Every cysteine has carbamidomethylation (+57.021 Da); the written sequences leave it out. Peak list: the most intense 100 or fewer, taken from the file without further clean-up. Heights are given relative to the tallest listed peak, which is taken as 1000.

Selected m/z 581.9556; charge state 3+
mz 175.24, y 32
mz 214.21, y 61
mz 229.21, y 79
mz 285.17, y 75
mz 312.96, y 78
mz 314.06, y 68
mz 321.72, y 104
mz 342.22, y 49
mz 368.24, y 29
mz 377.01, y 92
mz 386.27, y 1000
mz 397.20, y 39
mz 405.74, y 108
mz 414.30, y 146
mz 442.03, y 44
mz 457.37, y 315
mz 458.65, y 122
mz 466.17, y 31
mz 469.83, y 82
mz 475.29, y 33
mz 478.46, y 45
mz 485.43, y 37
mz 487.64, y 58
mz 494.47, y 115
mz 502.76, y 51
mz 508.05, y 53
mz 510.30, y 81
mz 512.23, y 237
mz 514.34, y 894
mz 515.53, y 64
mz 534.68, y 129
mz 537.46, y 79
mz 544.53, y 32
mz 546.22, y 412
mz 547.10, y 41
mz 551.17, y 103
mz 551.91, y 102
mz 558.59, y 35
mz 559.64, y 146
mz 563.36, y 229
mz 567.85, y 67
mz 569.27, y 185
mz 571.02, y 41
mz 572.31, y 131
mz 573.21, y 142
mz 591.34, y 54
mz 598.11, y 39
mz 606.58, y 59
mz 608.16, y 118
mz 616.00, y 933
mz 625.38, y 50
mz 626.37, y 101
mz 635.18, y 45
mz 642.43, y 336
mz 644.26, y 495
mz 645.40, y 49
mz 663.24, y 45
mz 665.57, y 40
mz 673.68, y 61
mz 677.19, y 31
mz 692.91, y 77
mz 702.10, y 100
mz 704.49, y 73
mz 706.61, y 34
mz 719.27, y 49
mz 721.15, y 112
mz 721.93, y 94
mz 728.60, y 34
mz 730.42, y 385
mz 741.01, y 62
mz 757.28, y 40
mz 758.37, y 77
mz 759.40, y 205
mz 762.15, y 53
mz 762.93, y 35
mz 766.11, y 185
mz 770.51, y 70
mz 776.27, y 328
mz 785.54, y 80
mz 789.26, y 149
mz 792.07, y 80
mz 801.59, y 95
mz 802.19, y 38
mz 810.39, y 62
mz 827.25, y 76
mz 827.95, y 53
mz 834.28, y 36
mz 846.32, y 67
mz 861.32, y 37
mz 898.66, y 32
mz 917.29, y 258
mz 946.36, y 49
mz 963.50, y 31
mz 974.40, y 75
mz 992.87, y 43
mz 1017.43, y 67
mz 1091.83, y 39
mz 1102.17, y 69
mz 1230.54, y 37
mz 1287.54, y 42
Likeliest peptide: AAAAGGLGGYGAGQQGPGQR [very strong]
Modified residues: none
Molecular formula: C72H114N26O25
Calculated monoisotopic mass: 1742.8448 Da
Mass error: +0.1 ppm
Share of listed intensity explained: 51%
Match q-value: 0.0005
Specificity: one end was not made by the enzyme
Order not fixed by the main ion series: G6-L7, P17-Q19
Fragment ions: 214.21 (b3), 321.72 (y6²⁺), 414.30 (y8²⁺), 457.37 (y4), 512.23 (b7), 514.34 (y5), 515.53 (y5+i), 551.91 (b14²⁺), 559.64 (y11²⁺), 569.27 (b8), 616.00 (b15²⁺), 626.37 (b9), 642.43 (y6), 644.26 (b16²⁺), 702.10 (y15²⁺), 730.42 (y16²⁺), 766.11 (y17²⁺), 770.51 (y7), 776.27 (b19-H2O²⁺), 785.54 (b19²⁺), 789.26 (b10), 801.59 (y18²⁺), 810.39 (y8-NH3), 827.25 (y8), 846.32 (b11), 917.29 (b12), 974.40 (b13), 1230.54 (b15), 1287.54 (b16)

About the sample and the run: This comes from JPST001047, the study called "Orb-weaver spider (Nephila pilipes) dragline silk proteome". The sample under study is from Nephila pilipes. Enzymatic digestion was performed using trypsin. Instrument for these spectra: LTQ Orbitrap. Fragment m/z values are accurate only to about 0.5.